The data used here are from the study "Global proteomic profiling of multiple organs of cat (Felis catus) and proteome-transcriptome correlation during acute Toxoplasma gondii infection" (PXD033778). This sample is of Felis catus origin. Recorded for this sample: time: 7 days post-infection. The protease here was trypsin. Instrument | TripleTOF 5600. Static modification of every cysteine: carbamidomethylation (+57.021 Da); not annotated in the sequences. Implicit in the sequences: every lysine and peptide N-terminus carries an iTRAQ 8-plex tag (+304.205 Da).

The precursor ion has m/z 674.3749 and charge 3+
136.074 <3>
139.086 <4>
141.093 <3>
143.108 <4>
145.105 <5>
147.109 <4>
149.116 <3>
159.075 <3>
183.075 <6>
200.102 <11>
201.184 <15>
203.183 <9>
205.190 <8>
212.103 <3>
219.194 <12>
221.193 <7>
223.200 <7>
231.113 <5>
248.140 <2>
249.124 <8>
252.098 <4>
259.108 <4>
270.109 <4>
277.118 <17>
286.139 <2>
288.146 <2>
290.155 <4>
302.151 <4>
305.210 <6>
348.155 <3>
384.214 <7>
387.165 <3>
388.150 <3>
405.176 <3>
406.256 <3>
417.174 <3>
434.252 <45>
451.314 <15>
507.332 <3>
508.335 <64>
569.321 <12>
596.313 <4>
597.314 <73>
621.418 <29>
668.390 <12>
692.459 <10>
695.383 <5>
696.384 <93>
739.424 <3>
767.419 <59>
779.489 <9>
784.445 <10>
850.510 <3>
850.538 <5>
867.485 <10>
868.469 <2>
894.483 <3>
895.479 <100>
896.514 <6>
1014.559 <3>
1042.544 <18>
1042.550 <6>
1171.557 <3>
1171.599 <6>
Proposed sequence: EYVAQFEASALGK
Reliability: almost certain, 99%
Modified residues: only the fixed ones | Elemental formula: C78[13C]14H145N21[15N]2O27 | Precursor error: -3.1 ppm | Share of listed intensity explained: 76% | Bonds covered: 12 of 12 | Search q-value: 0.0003 | Organism: Felis catus | Residues the ladder does not order: none
Fragment ions:
ion	m/z
Imm-Y	136.074
int. AS	159.075
int. AQ	200.102
int. FE-CO	249.124
int. FE-H2O	259.108
int. FE	277.118
intact tag	305.210
int. FEA	348.155
int. QFE-H2O	387.165
int. QFE	405.176
a1	406.256
b1	434.252
y1	451.314
y2	508.335
a2	569.321
b2	597.314
y3	621.418
a3	668.390
y4	692.459
b3	696.384
a4	739.424
b4	767.419
y5	779.489
y6	850.538
a5	867.485
b5	895.479
b6	1042.550
b7	1171.599